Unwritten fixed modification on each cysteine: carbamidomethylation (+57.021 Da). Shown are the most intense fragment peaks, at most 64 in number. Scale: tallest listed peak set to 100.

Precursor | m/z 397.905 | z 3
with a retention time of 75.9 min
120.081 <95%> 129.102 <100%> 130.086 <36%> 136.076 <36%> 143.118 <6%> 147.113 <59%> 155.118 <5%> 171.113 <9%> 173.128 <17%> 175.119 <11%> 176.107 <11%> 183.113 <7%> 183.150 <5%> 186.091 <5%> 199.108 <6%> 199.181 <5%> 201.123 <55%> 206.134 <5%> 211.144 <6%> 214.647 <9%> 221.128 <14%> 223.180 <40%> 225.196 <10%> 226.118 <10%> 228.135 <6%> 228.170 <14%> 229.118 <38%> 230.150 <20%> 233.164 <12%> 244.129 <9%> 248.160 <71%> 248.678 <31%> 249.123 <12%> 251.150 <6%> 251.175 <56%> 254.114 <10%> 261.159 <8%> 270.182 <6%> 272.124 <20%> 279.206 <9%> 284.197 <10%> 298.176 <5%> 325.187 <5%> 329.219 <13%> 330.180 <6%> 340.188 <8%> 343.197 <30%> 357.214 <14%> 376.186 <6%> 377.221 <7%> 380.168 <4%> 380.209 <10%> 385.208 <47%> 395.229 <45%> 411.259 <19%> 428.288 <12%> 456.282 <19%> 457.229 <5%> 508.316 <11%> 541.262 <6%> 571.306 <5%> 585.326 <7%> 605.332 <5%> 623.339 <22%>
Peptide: VKDILDLFTK, confident, 99%
Molecular formula: C56H94N12O16
Calculated monoisotopic mass: 1190.6911 Da
Matched intensity: 48%
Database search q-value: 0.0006
Protein match: Uncharacterized protein (TDE_1529, Q73MH9)
Protein positions: 216-225
Taxon: Treponema denticola
Residues the ladder does not order: V1-K2
Fragment ions: 120.081 Imm-F; 129.102 y1-18; 130.086 y1-17; 147.113 y1; 211.144 b2-17; 228.170 b2; 230.150 y2-18; 248.160 y2; 325.187 b3-18; 343.197 b3; 357.214 KDI internal; 376.186 DLF internal; 377.221 y3-18; 395.229 y3; 428.288 a4; 456.282 b4; 457.229 DILD internal; 508.316 y4; 605.332 y5-18; 623.339 y5

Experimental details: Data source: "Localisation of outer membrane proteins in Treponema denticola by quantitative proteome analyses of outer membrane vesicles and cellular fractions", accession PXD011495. The sample was taken from Treponema denticola ATCC 35405. Proteins were digested with trypsin. Spectra were acquired on Q Exactive.